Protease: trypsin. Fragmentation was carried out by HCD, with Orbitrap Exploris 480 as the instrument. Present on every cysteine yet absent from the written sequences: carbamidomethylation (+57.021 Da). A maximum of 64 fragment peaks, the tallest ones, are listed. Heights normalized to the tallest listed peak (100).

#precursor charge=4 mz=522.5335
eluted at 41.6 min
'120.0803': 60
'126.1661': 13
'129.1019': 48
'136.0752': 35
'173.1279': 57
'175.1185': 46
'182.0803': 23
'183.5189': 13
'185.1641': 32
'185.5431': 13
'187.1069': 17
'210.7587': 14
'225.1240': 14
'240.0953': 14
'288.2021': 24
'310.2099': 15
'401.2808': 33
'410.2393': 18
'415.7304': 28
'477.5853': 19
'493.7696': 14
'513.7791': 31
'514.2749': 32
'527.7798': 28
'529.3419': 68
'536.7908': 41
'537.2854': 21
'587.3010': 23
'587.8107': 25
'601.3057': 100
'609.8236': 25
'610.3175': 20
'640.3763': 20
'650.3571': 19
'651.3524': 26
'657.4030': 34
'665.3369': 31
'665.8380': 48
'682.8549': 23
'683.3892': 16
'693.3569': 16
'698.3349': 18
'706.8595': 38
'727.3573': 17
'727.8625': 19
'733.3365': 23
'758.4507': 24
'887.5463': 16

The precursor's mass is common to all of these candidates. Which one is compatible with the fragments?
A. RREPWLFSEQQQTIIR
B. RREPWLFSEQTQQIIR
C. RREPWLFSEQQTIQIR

Candidate B: RREPWLFSEQTQQIIR.

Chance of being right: 99%
Fragment ions: 120.0803 is Imm-F; 175.1185 is y1; 288.2021 is y2; 401.2808 is y3; 527.7798 is b8-H2O++; 529.3419 is y4; 536.7908 is b8++; 601.3057 is b9++; 640.3763 is y5-NH3; 657.4030 is y5; 665.3369 is b10++; 665.8380 is b10++ iso1; 706.8595 is b11-H2O++; 758.4507 is y6